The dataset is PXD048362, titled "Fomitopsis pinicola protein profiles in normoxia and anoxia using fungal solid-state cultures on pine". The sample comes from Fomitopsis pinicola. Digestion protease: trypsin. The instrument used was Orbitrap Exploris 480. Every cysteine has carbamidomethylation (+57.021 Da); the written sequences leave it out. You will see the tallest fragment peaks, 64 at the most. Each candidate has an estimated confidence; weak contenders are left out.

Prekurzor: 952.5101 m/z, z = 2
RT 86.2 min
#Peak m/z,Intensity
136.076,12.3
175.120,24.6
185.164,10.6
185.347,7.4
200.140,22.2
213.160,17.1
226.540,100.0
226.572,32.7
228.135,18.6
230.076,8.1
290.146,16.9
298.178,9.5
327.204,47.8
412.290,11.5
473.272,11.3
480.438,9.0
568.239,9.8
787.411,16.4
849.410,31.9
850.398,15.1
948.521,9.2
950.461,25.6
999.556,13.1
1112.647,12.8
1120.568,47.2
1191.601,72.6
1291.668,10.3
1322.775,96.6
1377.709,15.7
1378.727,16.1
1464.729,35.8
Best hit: VINISSVAGLTPIAYDDR (very strong)
Theoretical neutral mass: 1903.0051 Da
Precursor error: +0.3 ppm
Explained intensity: 52%
Bond coverage: 11 of 17
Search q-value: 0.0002
Source protein: NAD-binding protein (FOMPIDRAFT_76463, S8FUQ4)
Precursor neutral mass: 1903.006 Da
Order not shown by the fragments: V1-I2, S6-V7, G9-L10, P12-A14, Y15-D16
Matched peaks:
- immonium Y, 136.076
- y1, 175.120
- a2, 185.164
- int(IN-CO), 200.140
- b2, 213.160
- int(IN), 228.135
- y2, 290.146
- b3, 327.204
- y4, 568.239
- y7, 849.410
- y8, 950.461
- y10, 1120.568
- y11, 1191.601
- y13, 1377.709
- y14, 1464.729